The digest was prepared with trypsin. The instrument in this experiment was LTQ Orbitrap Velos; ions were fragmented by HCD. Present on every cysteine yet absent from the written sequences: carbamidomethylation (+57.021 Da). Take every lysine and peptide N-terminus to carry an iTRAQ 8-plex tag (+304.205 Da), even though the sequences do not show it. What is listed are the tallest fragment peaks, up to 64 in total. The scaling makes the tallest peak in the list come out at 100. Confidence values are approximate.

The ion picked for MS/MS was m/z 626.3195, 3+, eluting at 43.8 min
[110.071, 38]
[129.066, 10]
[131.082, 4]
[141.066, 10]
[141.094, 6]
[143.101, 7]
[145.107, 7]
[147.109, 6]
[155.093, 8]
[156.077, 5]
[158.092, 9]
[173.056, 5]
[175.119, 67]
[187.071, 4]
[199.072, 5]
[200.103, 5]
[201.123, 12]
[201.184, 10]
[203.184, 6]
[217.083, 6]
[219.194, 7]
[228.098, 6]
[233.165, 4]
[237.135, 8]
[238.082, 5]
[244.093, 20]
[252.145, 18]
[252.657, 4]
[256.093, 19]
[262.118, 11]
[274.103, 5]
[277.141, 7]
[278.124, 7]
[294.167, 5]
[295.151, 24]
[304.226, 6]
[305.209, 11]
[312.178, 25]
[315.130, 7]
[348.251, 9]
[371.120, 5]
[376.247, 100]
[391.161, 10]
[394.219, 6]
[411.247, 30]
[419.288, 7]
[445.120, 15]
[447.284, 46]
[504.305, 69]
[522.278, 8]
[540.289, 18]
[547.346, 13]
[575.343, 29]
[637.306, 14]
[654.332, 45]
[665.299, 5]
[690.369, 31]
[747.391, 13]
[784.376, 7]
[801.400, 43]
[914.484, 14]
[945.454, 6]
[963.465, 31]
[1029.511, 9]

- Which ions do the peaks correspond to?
  imm H = 110.071, internal AG = 129.066, y1-NH3 = 158.092, internal DG = 173.056, y1 = 175.119, internal AD = 187.071, internal TD-H2O = 199.072, internal AGA = 200.103, internal TD = 217.083, internal VH = 237.135, internal NE = 244.093, internal DGT-H2O = 256.093, internal FN = 262.118, internal DGT = 274.103, y2-H2O = 294.167, y2-NH3 = 295.151, intact tag = 305.209, y2 = 312.178, internal AGAD = 315.130, a1 = 348.251, b1 = 376.247, internal FNE = 391.161, y3-NH3 = 394.219, y3 = 411.247, a2 = 419.288, b2 = 447.284, b3 = 504.305, y4-H2O = 522.278, y4 = 540.289, a4 = 547.346, b4 = 575.343, y5-NH3 = 637.306, y5 = 654.332, b5 = 690.369, b6 = 747.391, y6-NH3 = 784.376, y6 = 801.400, y7 = 914.484, b8-H2O = 945.454, b8 = 963.465, y8 = 1029.511

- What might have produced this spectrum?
  AAGADGTDLFNEVHR
Probability: 99%

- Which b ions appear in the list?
  b1, b2, b3, b4, b5, b6 and b8.